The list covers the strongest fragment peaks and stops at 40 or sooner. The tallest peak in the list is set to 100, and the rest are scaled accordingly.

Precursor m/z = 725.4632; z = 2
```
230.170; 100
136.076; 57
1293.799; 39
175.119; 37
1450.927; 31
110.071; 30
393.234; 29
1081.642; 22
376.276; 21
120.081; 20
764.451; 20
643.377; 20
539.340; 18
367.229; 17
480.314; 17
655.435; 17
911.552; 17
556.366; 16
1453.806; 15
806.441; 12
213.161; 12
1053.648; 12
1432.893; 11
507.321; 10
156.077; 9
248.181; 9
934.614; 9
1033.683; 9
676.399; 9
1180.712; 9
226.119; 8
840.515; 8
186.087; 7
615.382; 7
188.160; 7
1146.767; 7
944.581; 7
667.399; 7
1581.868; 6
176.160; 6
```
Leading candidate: (+229.16)-K(+229.16)FLSVLER (strong, 90%)
Elemental formula: C62[13C]8H118N14[15N]2O16; Calculated mass: 1448.9121 Da; Matched intensity: 25%; Backbone bonds with an ion: 4 of 7; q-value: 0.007; Source protein: Epoxide hydrolase 1 (EPHX1, P07099); Residues: 447-454; Taxon: Homo sapiens
Labelled peaks: F immonium at 120.081 | y1 at 175.119 | whole tag at 230.170 | b4 at 934.614 | b5 at 1033.683 | b6 at 1146.767

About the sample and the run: The sample originates from Homo sapiens. Peptides were generated by digestion with trypsin. These spectra were measured on Q Exactive HF-X. Multiply charged fragments may be listed at their singly charged m/z, since the data were charge-deconvoluted.